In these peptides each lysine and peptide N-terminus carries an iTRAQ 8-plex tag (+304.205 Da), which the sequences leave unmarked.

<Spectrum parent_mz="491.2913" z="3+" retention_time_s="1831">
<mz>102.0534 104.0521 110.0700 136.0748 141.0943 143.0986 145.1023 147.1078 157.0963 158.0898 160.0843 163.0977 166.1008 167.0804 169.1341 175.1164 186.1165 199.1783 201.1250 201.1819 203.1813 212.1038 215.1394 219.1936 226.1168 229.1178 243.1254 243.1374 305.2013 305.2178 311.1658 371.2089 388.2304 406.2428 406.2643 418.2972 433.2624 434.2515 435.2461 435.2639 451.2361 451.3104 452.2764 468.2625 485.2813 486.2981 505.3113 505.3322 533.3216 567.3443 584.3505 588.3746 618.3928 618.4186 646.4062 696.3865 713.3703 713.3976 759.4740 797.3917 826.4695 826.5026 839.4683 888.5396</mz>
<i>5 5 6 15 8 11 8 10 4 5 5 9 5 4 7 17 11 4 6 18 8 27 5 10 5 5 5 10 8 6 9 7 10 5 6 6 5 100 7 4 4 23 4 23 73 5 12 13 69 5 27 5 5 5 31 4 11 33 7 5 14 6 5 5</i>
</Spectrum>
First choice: EVLLEVPNVR
ID confidence: tentative, 50%
Next best: EVLIEVPNVR [tentative, 40%]
The I/L forms fit the peaks equally well.
Interpreted peaks (first sequence): 434.2515 b_1 | 485.2813 y_4 | 533.3216 b_2 | 713.3976 y_6 | 646.4062 b_3 | 212.1038 int(PN) | 584.3505 y_5 | 468.2625 y_4-NH3 | 175.1164 y_1 | 826.4695 y_7 | 505.3322 a_2 | 388.2304 y_3 | 371.2089 y_3-NH3 | 406.2643 a_1 | 618.4186 a_3 | 102.0534 immonium E | 158.0898 y_1-NH3 | 888.5396 b_5 | 229.1178 int(EV)

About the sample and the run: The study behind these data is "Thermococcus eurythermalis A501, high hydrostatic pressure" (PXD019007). organism=Thermococcus eurythermalis. Protein digestion was performed with trypsin. Measurements were performed with TripleTOF 5600 as the instrument.